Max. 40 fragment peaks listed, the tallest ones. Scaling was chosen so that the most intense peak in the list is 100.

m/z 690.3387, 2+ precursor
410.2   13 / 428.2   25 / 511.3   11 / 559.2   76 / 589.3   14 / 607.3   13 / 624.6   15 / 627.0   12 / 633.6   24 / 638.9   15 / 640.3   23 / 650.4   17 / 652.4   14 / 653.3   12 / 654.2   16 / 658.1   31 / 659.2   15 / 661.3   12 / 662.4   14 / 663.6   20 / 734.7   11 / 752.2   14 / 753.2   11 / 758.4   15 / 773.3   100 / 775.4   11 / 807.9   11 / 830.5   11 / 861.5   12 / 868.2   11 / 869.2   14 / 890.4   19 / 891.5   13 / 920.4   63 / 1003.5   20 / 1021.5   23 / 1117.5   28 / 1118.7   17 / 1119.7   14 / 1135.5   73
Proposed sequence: IMNTFS(fo)VMPSPK
Estimated confidence: fairly confident
Mods: formylation on S6 | Theoretical neutral mass: 1378.6625 Da | Share of listed intensity explained: 59% | Backbone bonds with an ion: 7 of 11 | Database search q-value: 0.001
Peaks accounted for: 428.2: y_4, 559.2: y_5, 658.1: y_6, 773.3: y_7, 920.4: y_8, 1021.5: y_9, 511.3: y_9++, 1135.5: y_10, 607.3: b_5, 410.2: y_4-H2O, 640.3: y_6-H2O, 1117.5: y_10-H2O, 589.3: b_5-H2O, 659.2: y_6 isotope, 1118.7: y_10-H2O isotope

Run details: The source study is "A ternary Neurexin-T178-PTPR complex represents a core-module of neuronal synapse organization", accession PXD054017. The study's record names Mus musculus and Rattus norvegicus. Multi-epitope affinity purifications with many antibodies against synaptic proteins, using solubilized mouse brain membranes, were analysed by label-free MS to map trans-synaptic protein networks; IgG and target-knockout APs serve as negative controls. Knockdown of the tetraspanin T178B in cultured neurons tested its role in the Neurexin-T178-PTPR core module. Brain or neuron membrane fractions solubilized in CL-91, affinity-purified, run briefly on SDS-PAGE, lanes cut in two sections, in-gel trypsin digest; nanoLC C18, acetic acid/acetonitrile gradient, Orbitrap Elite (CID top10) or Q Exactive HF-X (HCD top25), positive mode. Sample conditions: material: brain membrane fraction; treatment: affinity purification with anti-XKR6; method: Orbitrap Elite, CID top10. The proteins underwent trypsin digestion. Fragments were measured at unit resolution, so match them within 0.5 m/z.